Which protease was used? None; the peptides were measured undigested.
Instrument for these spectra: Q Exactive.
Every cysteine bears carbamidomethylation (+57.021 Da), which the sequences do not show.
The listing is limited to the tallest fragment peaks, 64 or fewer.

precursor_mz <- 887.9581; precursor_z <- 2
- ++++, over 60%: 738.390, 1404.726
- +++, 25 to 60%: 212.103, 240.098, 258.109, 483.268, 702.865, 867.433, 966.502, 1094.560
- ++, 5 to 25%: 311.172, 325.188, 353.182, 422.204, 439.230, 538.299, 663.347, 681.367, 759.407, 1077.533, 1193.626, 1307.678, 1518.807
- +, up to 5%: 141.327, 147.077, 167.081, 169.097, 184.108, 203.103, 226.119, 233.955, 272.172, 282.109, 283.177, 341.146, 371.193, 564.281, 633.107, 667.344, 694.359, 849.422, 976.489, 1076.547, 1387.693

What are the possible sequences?
* EQLPNVQVEGPTPNRP (99%)

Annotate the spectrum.
y13 1404.726
y7 738.390
y8 867.433
b2 258.109
y9 966.502
int PN 212.103
b2-H2O 240.098
y4 483.268
y13 2+ 702.865
y12 1307.678
int PNVQ 439.230
int PNV 311.172
y11 1193.626
b6-H2O 663.347
y14 2+ 759.407
int LPN 325.188
b10-NH3 1077.533
int PNVQV 538.299
b3-H2O 353.182
y13-NH3 2+ 694.359
b10-H2O 1076.547
y13-NH3 1387.693
y8-H2O 849.422
b5-H2O 564.281
y2 272.172
b3 371.193
int PNVQVE 667.344
int PN-CO 184.108

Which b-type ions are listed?
b2 and b3.